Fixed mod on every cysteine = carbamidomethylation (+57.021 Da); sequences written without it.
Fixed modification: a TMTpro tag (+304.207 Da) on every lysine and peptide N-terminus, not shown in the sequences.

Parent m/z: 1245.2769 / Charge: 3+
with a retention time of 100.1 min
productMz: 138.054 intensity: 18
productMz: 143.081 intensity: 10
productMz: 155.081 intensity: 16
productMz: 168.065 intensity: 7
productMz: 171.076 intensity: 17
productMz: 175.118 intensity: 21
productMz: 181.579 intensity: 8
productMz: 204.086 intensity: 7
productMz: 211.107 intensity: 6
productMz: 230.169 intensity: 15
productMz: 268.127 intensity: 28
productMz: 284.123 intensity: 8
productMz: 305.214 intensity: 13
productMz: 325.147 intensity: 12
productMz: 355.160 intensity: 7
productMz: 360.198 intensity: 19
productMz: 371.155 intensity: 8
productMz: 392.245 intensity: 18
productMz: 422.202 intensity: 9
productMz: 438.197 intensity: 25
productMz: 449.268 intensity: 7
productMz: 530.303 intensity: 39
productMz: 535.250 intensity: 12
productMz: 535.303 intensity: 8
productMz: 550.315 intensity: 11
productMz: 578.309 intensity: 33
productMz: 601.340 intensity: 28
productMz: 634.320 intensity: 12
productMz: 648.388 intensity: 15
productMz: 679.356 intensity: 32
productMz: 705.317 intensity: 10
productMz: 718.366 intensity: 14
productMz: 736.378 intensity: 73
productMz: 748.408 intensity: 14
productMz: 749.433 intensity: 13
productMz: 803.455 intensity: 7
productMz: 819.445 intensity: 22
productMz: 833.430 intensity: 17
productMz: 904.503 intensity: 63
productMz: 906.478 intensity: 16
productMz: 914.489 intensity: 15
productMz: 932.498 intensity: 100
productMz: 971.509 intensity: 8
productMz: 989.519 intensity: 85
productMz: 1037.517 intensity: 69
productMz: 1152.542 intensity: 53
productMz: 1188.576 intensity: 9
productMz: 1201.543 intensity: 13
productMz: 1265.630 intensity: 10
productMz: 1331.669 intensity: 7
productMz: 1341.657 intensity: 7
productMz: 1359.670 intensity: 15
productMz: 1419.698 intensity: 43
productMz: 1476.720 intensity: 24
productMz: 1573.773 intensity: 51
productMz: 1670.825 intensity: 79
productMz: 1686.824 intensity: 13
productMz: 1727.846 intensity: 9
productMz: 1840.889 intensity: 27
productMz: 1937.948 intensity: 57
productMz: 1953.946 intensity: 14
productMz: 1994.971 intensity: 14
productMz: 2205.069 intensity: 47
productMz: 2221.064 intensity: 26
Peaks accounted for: y1 +R = 175.118, y3 +GQ = 360.198, y5 +GL = 530.303, y6 +A = 601.340, y7 +F = 748.408, y8 +A = 819.445, y9 +S = 906.478, y10 +M = 1037.517, y11 +D = 1152.542, y12 +I = 1265.630, y14 +PG = 1419.698, y15 +G = 1476.720, y16 +P = 1573.773, y17 +P = 1670.825, y18 +G = 1727.846, y19 +P[+15.9949] = 1840.889, y20 +P = 1937.948, y21 +G = 1994.971, y23 +PP[+15.9949] = 2205.069, b1 +S = 392.245, b2 +G = 449.268, b3 +E = 578.309, b4 +T = 679.356, b5 +G = 736.378, b6 +P = 833.430, b7 +V = 932.498, b8 +G = 989.519, b12 = 1359.670, b5-18 = 718.366, b7-18 = 914.489, b8-18 = 971.509, b12-18 = 1341.657, a3 = 550.315, a7 = 904.503, a12 = 1331.669, internal GP[+15.9949]-28 = 143.081, internal GP = 155.081, internal GP[+15.9949] = 171.076, internal PP[+15.9949] = 211.107, internal P[+15.9949]GP = 268.127, internal GP[+15.9949]P[+15.9949] = 284.123, internal SP[+15.9949]GP = 355.160, internal P[+15.9949]P[+15.9949]GS = 371.155, internal P[+15.9949]GPPG = 422.202, internal P[+15.9949]GPP[+15.9949]G = 438.197, internal P[+15.9949]GPP[+15.9949]GP = 535.250, cleaved tag = 305.214
Proposed sequence: SGETGPVGP[+15.9949]P[+15.9949]GSP[+15.9949]GPP[+15.9949]GPP[+15.9949]GPPGPGIDMSAFAGLGQR [toss-up]
Measured neutral mass: 3732.809 Da

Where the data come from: Species: Mus musculus. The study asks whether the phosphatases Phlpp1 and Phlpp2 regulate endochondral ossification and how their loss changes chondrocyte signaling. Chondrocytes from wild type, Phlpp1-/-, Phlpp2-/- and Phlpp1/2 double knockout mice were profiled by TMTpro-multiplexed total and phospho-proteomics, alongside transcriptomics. The sample: material: chondrocytes; extract: total protein (unenriched); fraction: 01. enzyme=trypsin. Measured on Orbitrap Fusion Lumos.